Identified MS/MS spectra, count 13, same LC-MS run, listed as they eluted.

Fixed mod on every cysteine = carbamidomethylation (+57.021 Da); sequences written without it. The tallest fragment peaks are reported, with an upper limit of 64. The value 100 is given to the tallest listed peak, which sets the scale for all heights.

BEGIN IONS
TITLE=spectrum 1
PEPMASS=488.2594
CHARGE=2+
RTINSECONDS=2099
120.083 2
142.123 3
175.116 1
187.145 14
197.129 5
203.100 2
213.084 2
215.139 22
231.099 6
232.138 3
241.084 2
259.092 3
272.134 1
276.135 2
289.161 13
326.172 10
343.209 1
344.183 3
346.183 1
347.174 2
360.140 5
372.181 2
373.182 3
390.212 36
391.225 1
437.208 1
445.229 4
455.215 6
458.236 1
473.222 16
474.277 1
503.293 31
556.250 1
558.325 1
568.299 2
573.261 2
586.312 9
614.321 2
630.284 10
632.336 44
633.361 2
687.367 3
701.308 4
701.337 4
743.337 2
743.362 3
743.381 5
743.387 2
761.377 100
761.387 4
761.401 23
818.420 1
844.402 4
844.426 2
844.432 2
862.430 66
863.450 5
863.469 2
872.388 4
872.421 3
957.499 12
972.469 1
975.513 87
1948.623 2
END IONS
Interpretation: ITEEITGGR
Match confidence: high, 99%
Runners-up: -
Modified residues: none
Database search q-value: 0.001
Source protein: Actin protein 3B (D915_000264, A0A4E0RPE2)
Measured neutral mass: 974.504 Da
Ion assignments: 175.116 (y1) | 187.145 (a2) | 197.129 (b2-H2O) | 215.139 (b2) | 231.099 (int. TE) | 232.138 (y2) | 241.084 (int. EE-H2O) | 259.092 (int. EE) | 272.134 (y3-NH3) | 289.161 (y3) | 326.172 (b3-H2O) | 344.183 (b3) | 360.140 (int. TEE) | 372.181 (y7-H2O^2) | 373.182 (y4-NH3) | 390.212 (y4) | 445.229 (a4) | 455.215 (b4-H2O) | 473.222 (b4) | 503.293 (y5) | 568.299 (b5-H2O) | 586.312 (b5) | 614.321 (y6-H2O) | 632.336 (y6) | 687.367 (b6) | 743.362 (y7-H2O) | 761.377 (y7) | 844.426 (y8-H2O) | 862.430 (y8) | 975.513 (parent)

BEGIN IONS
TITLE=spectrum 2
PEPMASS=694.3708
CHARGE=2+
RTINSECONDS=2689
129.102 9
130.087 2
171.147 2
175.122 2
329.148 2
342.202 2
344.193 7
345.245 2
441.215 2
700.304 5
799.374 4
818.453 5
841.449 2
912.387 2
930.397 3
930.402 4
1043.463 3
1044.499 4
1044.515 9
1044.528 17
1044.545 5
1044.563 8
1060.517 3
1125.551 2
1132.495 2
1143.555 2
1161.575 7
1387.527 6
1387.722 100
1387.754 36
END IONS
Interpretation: TGGKPEDMNLVVK
Match confidence: fairly high, 90%
Runners-up: -
Modified residues: none
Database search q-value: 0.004
Measured neutral mass: 1386.727 Da
Ion assignments: 129.102 (y1-H2O) | 130.087 (y1-NH3) | 344.193 (b4) | 345.245 (y3) | 818.453 (y7) | 912.387 (b9-H2O) | 930.397 (b9) | 1043.463 (b10) | 1044.545 (y9) | 1387.722 (parent)

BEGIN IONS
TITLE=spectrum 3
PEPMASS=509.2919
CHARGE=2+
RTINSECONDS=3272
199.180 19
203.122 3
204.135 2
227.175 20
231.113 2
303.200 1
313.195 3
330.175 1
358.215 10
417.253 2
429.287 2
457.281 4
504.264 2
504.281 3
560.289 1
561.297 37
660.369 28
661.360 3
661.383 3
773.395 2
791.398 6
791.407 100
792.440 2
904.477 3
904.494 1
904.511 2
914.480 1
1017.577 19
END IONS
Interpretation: LIMVGSGGVGK
Match confidence: high, 99%
Runners-up: -
Modified residues: none
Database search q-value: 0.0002
Source protein: V-ral simian leukemia viral oncogene B (Ras GTP binding protein) (D915_002776, A0A4E0RVJ0)
Measured neutral mass: 1016.569 Da
Ion assignments: 199.180 (a2) | 204.135 (y2) | 227.175 (b2) | 303.200 (y3) | 358.215 (b3) | 417.253 (y5) | 429.287 (a4) | 457.281 (b4) | 504.281 (y6) | 561.297 (y7) | 660.369 (y8) | 773.395 (y9-H2O) | 791.407 (y9) | 904.494 (y10) | 1017.577 (parent)

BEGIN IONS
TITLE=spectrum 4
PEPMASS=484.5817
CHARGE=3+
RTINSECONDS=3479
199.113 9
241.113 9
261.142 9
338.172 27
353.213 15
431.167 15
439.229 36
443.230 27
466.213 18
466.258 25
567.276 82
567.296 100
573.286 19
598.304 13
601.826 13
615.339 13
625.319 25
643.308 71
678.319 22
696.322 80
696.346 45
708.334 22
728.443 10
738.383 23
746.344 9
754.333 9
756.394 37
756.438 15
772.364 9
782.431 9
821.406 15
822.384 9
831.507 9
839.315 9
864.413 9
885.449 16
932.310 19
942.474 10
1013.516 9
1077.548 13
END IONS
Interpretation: FAHSSLLEGATYR
Match confidence: fairly high, 90%
Runners-up: -
Modified residues: none
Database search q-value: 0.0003
Source protein: FAD dependent oxidoreductase (D915_008922, A0A4E0QTE3)
Measured neutral mass: 1450.723 Da
Ion assignments: 439.229 (y3) | 443.230 (b8^2) | 567.296 (y5) | 625.319 (b6-H2O) | 643.308 (b6) | 678.319 (y6-H2O) | 696.322 (y6) | 738.383 (b7-H2O) | 756.394 (b7) | 885.449 (b8) | 942.474 (b9) | 1013.516 (b10)

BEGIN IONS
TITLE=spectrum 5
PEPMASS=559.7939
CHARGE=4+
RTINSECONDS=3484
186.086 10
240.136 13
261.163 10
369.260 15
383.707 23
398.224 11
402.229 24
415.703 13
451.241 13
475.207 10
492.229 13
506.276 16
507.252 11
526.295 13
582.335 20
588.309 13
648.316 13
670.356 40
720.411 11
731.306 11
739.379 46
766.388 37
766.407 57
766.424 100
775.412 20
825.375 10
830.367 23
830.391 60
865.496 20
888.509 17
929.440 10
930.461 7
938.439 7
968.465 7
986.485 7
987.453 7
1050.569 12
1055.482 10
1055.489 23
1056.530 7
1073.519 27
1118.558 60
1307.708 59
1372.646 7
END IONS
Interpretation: VLRDGECVGSIGQVPSLAHNK
Match confidence: high, 99%
Runners-up: -
Modified residues: only the fixed ones
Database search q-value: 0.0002
Source protein: Phospholipid scramblase (D915_006364, A0A4E0RR26)
Measured neutral mass: 2235.146 Da
Ion assignments: 186.086 (int. GQ) | 369.260 (b3) | 383.707 (y7^2) | 415.703 (b7^2) | 451.241 (y4-H2O) | 506.276 (int. PSLAH) | 582.335 (y5) | 670.356 (b6) | 766.424 (y7) | 830.391 (b7) | 865.496 (y8) | 929.440 (b8) | 968.465 (b9-H2O) | 986.485 (b9) | 1050.569 (y10) | 1055.489 (b10-H2O) | 1073.519 (b10) | 1307.708 (y13)

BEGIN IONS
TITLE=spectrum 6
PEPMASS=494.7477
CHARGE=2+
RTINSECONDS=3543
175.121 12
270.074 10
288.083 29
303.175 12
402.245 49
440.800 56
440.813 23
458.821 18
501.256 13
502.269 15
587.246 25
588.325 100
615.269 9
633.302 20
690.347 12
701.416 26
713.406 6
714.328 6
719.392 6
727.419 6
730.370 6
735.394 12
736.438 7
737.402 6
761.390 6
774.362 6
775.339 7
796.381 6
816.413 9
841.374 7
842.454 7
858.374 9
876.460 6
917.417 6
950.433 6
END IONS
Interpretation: DGDLWVQR
Match confidence: high, 99%
Runners-up: -
Modified residues: none
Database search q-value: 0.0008
Source protein: Ubiquitin-fold modifier-conjugating enzyme 1 (D915_009172, A0A4E0R0C5)
Measured neutral mass: 987.481 Da
Ion assignments: 175.121 (y1) | 270.074 (b3-H2O) | 288.083 (b3) | 303.175 (y2) | 402.245 (y3) | 587.246 (b5) | 588.325 (y4) | 701.416 (y5)

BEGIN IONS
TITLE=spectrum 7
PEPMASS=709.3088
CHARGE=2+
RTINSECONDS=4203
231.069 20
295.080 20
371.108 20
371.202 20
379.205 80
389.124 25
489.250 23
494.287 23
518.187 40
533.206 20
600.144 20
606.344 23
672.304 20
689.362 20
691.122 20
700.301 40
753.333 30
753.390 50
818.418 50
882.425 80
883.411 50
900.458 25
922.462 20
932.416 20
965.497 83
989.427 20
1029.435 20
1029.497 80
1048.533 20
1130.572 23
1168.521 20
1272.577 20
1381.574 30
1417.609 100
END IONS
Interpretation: DDGTFEM[+15.9949]VQGFR
Match confidence: fairly high, 90%
Runners-up: -
Modified residues: oxidation on M7
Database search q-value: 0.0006
Source protein: Glutamate dehydrogenase (D915_003019, A0A4E0RBR4)
Measured neutral mass: 1416.603 Da
Ion assignments: 606.344 (y5) | 882.425 (y7) | 965.497 (y8-CH4SO) | 1029.497 (y8)

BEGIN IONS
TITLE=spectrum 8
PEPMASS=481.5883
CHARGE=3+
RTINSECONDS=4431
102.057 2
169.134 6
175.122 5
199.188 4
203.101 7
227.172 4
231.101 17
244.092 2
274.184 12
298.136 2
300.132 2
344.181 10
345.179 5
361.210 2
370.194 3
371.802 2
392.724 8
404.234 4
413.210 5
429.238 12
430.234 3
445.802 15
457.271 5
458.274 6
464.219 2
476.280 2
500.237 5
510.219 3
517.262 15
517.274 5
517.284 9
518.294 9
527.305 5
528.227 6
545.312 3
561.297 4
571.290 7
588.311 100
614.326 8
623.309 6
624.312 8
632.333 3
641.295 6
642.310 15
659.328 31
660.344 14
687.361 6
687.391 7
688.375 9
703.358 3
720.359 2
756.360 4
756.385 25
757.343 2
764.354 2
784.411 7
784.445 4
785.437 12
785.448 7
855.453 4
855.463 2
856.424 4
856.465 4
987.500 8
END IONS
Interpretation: TELLSDPVANEVR
Match confidence: high, 99%
Runners-up: -
Modified residues: none
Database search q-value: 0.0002
Source protein: Myoferlin (D915_000973, A0A4E0RXP6)
Measured neutral mass: 1441.743 Da
Ion assignments: 102.057 (immonium E) | 175.122 (y1) | 203.101 (a2) | 231.101 (b2) | 274.184 (y2) | 344.181 (b3) | 392.724 (y7^2) | 413.210 (int. LSDP) | 429.238 (int. LLSD) | 457.271 (b4) | 500.237 (y4-NH3) | 517.274 (y4) | 571.290 (y5-NH3) | 588.311 (y5) | 659.328 (b6) | 687.391 (y6) | 756.385 (b7) | 784.445 (y7) | 855.453 (b8)

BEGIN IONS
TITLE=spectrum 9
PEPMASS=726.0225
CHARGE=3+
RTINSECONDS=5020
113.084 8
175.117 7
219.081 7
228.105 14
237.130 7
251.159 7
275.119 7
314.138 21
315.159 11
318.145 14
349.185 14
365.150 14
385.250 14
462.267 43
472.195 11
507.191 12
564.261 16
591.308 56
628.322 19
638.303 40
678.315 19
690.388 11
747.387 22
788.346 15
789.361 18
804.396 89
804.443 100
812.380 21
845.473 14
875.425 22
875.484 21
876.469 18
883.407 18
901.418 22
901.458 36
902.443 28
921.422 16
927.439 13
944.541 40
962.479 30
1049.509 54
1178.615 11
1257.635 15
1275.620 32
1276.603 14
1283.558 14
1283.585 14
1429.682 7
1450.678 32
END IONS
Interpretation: ISLAQDCLPESSAGGVELSSR
Match confidence: high, 99%
Runners-up: -
Modified residues: only the fixed ones
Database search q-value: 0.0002
Source protein: ATPase H+ transporting lysosomal 31 kDa V1 subunit E (D915_010873, A0A2H1BRQ1)
Measured neutral mass: 2175.046 Da
Ion assignments: 175.117 (y1) | 349.185 (y3) | 385.250 (b4) | 462.267 (y4) | 591.308 (y5) | 628.322 (b6) | 638.303 (y13^2) | 690.388 (y6) | 747.387 (y7) | 788.346 (b7) | 901.458 (b8) | 962.479 (y10) | 1049.509 (y11) | 1275.620 (y13) | 1283.585 (b12-H2O) | 1429.682 (b14)

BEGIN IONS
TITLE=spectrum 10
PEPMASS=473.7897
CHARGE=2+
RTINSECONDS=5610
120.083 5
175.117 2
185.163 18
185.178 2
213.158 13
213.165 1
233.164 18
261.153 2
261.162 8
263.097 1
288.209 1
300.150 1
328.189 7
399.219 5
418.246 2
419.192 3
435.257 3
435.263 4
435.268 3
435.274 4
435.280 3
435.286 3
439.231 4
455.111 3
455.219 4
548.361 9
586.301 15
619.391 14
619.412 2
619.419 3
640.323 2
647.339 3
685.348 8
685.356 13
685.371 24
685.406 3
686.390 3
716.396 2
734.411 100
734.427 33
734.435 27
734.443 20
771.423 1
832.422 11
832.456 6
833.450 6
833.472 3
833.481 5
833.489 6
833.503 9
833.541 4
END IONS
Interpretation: IVDAIFLR
Match confidence: high, 99%
Runners-up: -
Modified residues: none
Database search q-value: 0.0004
Source protein: Phospholipase (D915_005996, A0A4E0R8H5)
Measured neutral mass: 945.565 Da
Ion assignments: 120.083 (immonium F) | 175.117 (y1) | 185.163 (a2) | 213.158 (b2) | 328.189 (b3) | 399.219 (b4) | 418.246 (y3-NH3) | 435.274 (y3) | 548.361 (y4) | 619.391 (y5) | 716.396 (y6-H2O) | 734.427 (y6) | 833.489 (y7)

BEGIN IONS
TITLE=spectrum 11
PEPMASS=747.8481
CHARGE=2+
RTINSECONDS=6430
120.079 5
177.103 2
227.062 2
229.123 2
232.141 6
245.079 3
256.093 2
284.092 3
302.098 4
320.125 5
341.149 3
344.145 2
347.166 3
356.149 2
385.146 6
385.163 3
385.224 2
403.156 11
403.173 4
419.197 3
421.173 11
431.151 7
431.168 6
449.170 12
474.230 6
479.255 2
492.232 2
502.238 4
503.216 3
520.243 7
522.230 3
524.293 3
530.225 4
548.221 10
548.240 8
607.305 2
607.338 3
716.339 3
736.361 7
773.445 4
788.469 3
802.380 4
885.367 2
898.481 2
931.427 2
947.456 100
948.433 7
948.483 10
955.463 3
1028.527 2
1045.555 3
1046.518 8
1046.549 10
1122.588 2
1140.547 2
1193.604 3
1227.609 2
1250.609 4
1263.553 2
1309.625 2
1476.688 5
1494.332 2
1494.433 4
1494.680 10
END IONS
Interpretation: EDGFVPNELFDGR
Match confidence: high, 99%
Runners-up: -
Modified residues: none
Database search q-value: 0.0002
Source protein: ATP binding cassette subfamily B MDR TAP (D915_007681, A0A4E0R4E4)
Measured neutral mass: 1493.682 Da
Ion assignments: 120.079 (immonium F) | 227.062 (b2-H2O) | 232.141 (y2) | 245.079 (b2) | 284.092 (b3-H2O) | 302.098 (b3) | 320.125 (int. DGF) | 347.166 (y3) | 421.173 (a4) | 431.151 (b4-H2O) | 449.170 (b4) | 474.230 (y8^2) | 520.243 (a5) | 530.225 (b5-H2O) | 548.240 (b5) | 736.361 (y6) | 947.456 (y8) | 1028.527 (y9-H2O) | 1046.518 (y9) | 1193.604 (y10) | 1250.609 (y11) | 1263.553 (b11) | 1494.680 (parent)

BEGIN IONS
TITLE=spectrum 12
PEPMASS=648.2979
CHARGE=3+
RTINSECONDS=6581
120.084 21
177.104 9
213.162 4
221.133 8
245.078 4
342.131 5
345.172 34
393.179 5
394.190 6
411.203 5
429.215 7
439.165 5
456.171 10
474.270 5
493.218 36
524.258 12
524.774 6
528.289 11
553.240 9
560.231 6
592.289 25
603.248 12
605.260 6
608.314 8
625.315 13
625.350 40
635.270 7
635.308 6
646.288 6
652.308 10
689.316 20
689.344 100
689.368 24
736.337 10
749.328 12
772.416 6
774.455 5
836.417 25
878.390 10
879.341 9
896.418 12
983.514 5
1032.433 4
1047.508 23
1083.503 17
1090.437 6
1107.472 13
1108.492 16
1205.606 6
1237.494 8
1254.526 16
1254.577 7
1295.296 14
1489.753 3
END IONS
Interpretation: GFSFNVDEPNFPVGNM[+15.9949]R
Match confidence: fairly high, 90%
Runners-up: -
Modified residues: oxidation on M16
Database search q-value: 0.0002
Source protein: Sodium/potassium-transporting ATPase subunit alpha (D915_004496, A0A4E0RTP8)
Measured neutral mass: 1941.872 Da
Ion assignments: 177.104 (a2) | 245.078 (int. DE) | 342.131 (int. DEP) | 345.172 (y6^2) | 456.171 (int. DEPN) | 493.218 (y4) | 524.258 (y9^2) | 528.289 (y5-CH4SO) | 553.240 (b5) | 592.289 (y5) | 635.270 (b6-NH3) | 646.288 (y11^2) | 652.308 (b6) | 689.344 (y6) | 749.328 (b7-H2O) | 836.417 (y7) | 879.341 (b8-NH3) | 1047.508 (y9) | 1090.437 (b10-NH3) | 1107.472 (b10) | 1237.494 (b11-NH3) | 1254.526 (b11)

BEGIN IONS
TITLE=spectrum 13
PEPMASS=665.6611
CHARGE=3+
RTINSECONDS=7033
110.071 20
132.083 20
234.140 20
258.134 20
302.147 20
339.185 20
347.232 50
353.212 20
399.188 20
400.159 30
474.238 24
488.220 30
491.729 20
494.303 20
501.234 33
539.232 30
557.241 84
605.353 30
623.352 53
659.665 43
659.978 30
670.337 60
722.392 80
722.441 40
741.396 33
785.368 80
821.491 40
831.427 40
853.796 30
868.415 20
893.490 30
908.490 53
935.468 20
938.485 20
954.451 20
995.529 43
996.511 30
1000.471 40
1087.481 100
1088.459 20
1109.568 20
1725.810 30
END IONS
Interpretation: HFGGSALDTNSWVEFLSK
Match confidence: fairly high, 90%
Runners-up: -
Modified residues: none
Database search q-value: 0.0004
Source protein: Leukotriene A-4 hydrolase (D915_007503, A0A4E0R355)
Measured neutral mass: 1993.961 Da
Ion assignments: 110.071 (immonium H) | 347.232 (y3) | 399.188 (b4) | 491.729 (b10-H2O^2) | 494.303 (y4) | 539.232 (b6-H2O) | 557.241 (b6) | 623.352 (y5) | 659.665 (parent-H2O^3) | 659.978 (parent-NH3^3) | 670.337 (b7) | 785.368 (b8) | 868.415 (b9-H2O) | 908.490 (y7) | 995.529 (y8) | 1000.471 (b10) | 1087.481 (b11) | 1109.568 (y9)

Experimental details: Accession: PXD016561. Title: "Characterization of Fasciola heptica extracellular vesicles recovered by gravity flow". Taxonomy: Fasciola hepatica. Extracellular vesicles from 5 h adult worm excretory-secretory culture, concentrated by gravity flow dialysis (1000 kDa) and 0.2 µm filtered; in-solution trypsin digestion, C18 stage tip, nanoLC-ESI-MS/MS on Orbitrap Fusion, Mascot/Scaffold search. Sample details: material: extracellular vesicles from excretory-secretory products; time: adult stage, 5 h culture; extract: gravity flow dialysis isolation. Peptides were generated by digestion with trypsin.